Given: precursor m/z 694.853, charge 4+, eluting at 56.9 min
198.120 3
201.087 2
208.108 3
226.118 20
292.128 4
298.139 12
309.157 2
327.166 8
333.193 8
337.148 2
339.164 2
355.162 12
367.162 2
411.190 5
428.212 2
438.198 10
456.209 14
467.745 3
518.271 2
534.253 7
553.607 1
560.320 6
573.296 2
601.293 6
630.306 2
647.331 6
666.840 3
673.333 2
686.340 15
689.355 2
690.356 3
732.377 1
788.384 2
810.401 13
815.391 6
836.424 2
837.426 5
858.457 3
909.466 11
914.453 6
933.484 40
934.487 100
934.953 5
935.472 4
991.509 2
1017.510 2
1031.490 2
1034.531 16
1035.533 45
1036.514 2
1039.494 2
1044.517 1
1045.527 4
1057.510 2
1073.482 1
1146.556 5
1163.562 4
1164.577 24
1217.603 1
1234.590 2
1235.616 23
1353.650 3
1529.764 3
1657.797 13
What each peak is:
534.253  y5
647.331  y6 +I
810.401  y7 +Y
909.466  y8 +V
1045.527  y17^2
788.384  y20^3 +SEG
630.306  b6
815.391  b8 +GQ
1073.482  b10 +EE
1657.797  b14
1036.514  y17-H2O^2
298.139  b3-NH3
1234.590  b21-H2O^2
690.356  p-H2O^4
Assignment: KGEVSEGQEEWIRQ[+0.9840]PIVYIENGSK [55%]; alternatively KGEVSEGQEEWIRQPIVYIENGSK as its M+1 isotope [30%]
Protein match: TauD/TfdA-like domain-containing protein (SMACR_02737, A0A8S9A6P8)
Position in protein: 255-278
Species: Sordaria macrospora
Observed mass: 2775.383 Da

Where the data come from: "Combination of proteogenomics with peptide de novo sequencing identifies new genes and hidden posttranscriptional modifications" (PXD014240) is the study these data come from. Organism: Sordaria macrospora. Experimental condition: strain: R19027 (wild type); genotype: wild type; genome: PRJNA391581; material: mycelium; time: 7 days; medium: BMM liquid medium; method: trypsin digestion, pH 8. Proteins were digested with trypsin.